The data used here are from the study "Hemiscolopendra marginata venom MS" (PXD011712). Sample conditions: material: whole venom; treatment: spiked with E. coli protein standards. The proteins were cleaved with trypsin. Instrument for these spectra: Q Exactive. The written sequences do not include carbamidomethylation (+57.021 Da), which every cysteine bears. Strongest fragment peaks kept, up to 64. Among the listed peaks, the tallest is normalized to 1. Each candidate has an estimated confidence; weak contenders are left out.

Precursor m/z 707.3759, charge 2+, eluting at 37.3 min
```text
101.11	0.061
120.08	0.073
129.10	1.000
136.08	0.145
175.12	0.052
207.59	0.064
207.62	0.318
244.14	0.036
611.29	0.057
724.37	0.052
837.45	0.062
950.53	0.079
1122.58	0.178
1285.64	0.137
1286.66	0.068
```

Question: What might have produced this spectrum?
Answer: KYGDILIWYSR (0.90)

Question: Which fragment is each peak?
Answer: a1 = 101.11, imm Y = 136.08, y1 = 175.12, y2-H2O = 244.14, y4 = 611.29, y5 = 724.37, y6 = 837.45, y7 = 950.53, y9 = 1122.58, y10 = 1285.64

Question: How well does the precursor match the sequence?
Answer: The theoretical value, m/z 707.3799, yields a relative error of -5.6 ppm.

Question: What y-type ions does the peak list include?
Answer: y1, y4, y5, y6, y7, y9 and y10.

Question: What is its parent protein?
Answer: SLPTX11 (A0A646QCQ6), residues 127 to 137.

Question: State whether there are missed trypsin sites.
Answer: The number of missed sites is 1: after K1.